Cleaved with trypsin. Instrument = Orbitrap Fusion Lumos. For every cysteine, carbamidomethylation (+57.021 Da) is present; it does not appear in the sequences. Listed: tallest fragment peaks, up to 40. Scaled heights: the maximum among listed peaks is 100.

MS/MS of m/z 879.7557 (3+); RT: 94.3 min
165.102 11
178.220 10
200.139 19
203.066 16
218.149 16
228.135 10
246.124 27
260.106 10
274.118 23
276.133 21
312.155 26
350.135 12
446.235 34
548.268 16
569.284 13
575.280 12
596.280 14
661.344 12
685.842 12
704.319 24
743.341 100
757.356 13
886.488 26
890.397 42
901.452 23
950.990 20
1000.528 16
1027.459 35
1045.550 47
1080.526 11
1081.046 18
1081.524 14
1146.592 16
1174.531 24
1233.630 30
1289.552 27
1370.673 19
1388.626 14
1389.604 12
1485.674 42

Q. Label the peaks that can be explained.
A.
218.15 y2
548.27 y5
661.34 y6
1045.55 y10
1146.59 y11
1233.63 y12
1370.67 y13
685.84 y13(2+)
901.45 y18(2+)
950.99 y19(2+)
1000.53 y20(2+)
1080.53 y21(2+)
203.07 b2
350.14 b3
200.14 y2-18
228.14 internal GGI

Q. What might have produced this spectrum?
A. {"SDFQCVVGFGGIHSTPSTVLSDQAK": "99%"}
Apparently also in the isolation window: SWPVDFHWEEPSSR, charge 2, m/z 879.89; its peaks: b2 274.12, y4 446.24, y5 575.28, y6 704.32, y7 890.40, y8 1027.46, y9 1174.53, y10 1289.55, y11 1388.63, y12 1485.67